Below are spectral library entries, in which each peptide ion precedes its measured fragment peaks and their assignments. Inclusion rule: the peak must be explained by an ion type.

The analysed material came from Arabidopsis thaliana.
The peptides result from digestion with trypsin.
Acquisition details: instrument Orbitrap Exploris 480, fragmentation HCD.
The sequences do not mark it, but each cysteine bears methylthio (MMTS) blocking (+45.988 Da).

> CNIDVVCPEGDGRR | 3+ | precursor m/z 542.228
122.010 35 a1
171.150 16 int. VV-28
175.119 21 y1
187.108 12 int. DV-28
194.625 9 y3^2
199.145 11 int. VV
215.103 17 int. DV
229.119 8 int. ID
236.053 13 a2
247.021 25 b2-17
264.048 77 b2
280.650 10 y5^2
314.172 11 int. DVV
328.188 7 int. IDV
360.105 5 b3-17
385.184 11 y7-17^2
388.242 18 y3
393.697 46 y7^2
399.152 10 int. PEGD
459.684 7 y8-17^2
468.196 45 y8^2
475.133 10 b4-17
517.730 62 y9^2
567.264 85 y10^2
612.275 4 int. PEGDGR
615.773 4 y11-18^2
616.270 5 y11-17^2
624.778 100 y11^2
672.309 5 y6-17
681.320 42 y12^2
738.343 7 y13^2
768.378 16 y7-18
769.365 16 y7-17
786.386 6 y7
917.374 10 y8-18
918.362 14 y8-17
935.379 4 y8
1017.431 6 y9-17
Probability: 99%

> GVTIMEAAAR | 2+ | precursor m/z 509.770
129.103 38 a2
157.098 15 b2
158.093 2 y1-17
175.120 9 y1
187.145 36 int. TI-28
197.129 3 int. TI-18
214.119 2 int. AAA
215.140 11 int. TI
240.135 19 b3-18
246.157 3 y2
258.146 22 b3
261.091 3 int. ME
300.169 2 y3-17
317.194 6 y3
324.660 2 y6^2
332.129 3 int. MEA
353.219 8 b4-18
388.231 18 y4
403.166 2 int. MEAA
499.263 2 y5-18
517.274 31 y5
630.303 2 y6-18
648.315 100 y6
761.398 26 y7
862.447 33 y8
Probability: 99%

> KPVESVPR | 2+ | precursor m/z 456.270
159.113 4 int. SV-28
169.134 11 int. PV-28
175.119 9 y1
187.108 2 int. SV
197.129 6 int. PV
201.124 42 int. VE-28
211.108 9 int. VE-18
226.156 3 b2
229.119 4 int. VE
255.146 13 y2-17
272.173 28 y2
297.229 6 a3
307.214 2 b3-18
325.224 4 b3
326.172 5 int. PVE
371.241 5 y3
383.217 2 y7-18^2
392.223 12 y7^2
413.204 3 int. PVES
447.265 5 precursor-18^2
447.759 5 precursor-17^2
454.267 5 b4
458.273 36 y4
523.290 1 b5-18
541.300 1 b5
569.305 7 y5-18
587.316 29 y5
686.385 13 y6
765.427 8 y7-18
783.438 100 y7
911.533 5 precursor
Probability: 99%

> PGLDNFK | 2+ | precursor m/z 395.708
120.081 28 imm(F)
127.087 12 a2
129.103 33 y1-18
130.087 20 y1-17
143.118 3 int. GL-28
147.113 37 y1
155.082 24 b2
171.114 6 int. GL
201.124 4 int. LD-28
229.118 5 int. LD
230.078 7 int. DN
268.166 7 b3
276.172 2 y2-18
286.141 5 int. GLD
294.182 13 y2
343.163 5 int. LDN
383.193 14 b4
387.195 3 precursor-17^2
391.200 5 y3-17
400.185 6 int. GLDN
408.225 19 y3
480.210 6 b5-17
497.235 6 b5
506.225 6 y4-17
523.252 14 y4
636.337 20 y5
675.346 3 y6-18
676.329 5 y6-17
693.359 100 y6
Probability: 99%

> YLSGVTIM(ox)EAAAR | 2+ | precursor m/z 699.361
136.076 100 imm(Y)
175.120 18 y1
244.129 10 int. SGV
249.161 98 a2
258.146 5 int. LSG
277.155 31 b2
317.194 5 y3
345.178 5 int. SGVT
364.188 5 b3
388.231 10 y4
403.200 5 b4-18
421.209 5 b4
517.274 10 y5
600.312 14 y6-64
664.310 27 y6
713.396 14 y7-64
777.395 19 y7
814.443 52 y8-64
878.443 57 y8
913.513 8 y9-64
970.535 17 y10-64
977.509 7 y9
1034.533 19 y10
1057.565 92 y11-64
1103.557 4 y11-18
1121.565 65 y11
Probability: 99%